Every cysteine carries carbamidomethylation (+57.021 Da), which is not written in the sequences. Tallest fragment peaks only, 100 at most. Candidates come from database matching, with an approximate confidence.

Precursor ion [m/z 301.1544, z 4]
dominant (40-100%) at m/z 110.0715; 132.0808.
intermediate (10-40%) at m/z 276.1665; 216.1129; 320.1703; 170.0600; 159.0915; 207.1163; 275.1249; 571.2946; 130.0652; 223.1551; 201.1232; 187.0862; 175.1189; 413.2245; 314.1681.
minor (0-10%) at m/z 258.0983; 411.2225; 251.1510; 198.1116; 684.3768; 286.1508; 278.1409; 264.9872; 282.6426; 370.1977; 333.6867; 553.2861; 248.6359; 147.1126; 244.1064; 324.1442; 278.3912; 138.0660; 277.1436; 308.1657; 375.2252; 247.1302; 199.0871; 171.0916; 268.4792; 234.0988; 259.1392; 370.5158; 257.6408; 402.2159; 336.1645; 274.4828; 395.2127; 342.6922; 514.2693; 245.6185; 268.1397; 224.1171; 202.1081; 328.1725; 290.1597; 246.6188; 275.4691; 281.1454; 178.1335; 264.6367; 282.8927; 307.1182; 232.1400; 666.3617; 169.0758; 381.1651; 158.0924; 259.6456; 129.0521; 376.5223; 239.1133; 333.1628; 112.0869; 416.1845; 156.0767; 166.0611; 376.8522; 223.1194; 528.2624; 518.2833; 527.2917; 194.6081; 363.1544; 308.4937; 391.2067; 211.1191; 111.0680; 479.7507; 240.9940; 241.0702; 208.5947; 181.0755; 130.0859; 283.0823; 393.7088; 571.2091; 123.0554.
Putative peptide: GWHHLGTHTR (confidence 0.99)
Chemical formula: C53H76N20O13; Calculated mass: 1200.5901 Da; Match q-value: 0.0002; Protein: N-acetylmuramoyl-L-alanine amidase (LOC106564993, A0A1S3L7S4); Location: 389-398; Organism: Salmo salar; Neutral mass: 1200.588 Da; Stretches of unproven order: G1-W2
Annotation: 110.0715 [imm H], 112.0869 [imm R-NH3], 158.0924 [y1-NH3], 159.0915 [imm W], 175.1189 [y1], 198.1116 [y3-H2O^2], 207.1163 [y3^2], 211.1191 [internal TH-CO], 216.1129 [a2], 223.1551 [internal HL-CO], 239.1133 [internal TH], 244.1064 [b2], 247.1302 [internal HH-CO], 248.6359 [y4-H2O^2], 251.1510 [internal HL], 257.6408 [y4^2], 259.1392 [y2-NH3], 274.4828 [y7^3], 275.1249 [internal HH], 276.1665 [y2], 277.1436 [y5-H2O^2], 286.1508 [y5^2], 320.1703 [y8^3], 324.1442 [internal WH], 333.6867 [y6-H2O^2], 342.6922 [y6^2], 363.1544 [b3-H2O], 381.1651 [b3], 395.2127 [y3-H2O], 402.2159 [y7-H2O^2], 411.2225 [y7^2], 413.2245 [y3], 479.7507 [y8^2], 514.2693 [y4], 553.2861 [y5-H2O], 571.2946 [y5], 666.3617 [y6-H2O], 684.3768 [y6]

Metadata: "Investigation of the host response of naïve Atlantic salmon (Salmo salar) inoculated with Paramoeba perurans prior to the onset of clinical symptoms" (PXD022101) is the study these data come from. The material is from Salmo salar. The sample: material: blood serum. Proteins were proteolysed with trypsin. Fragment spectra were generated by HCD and measured on Q Exactive.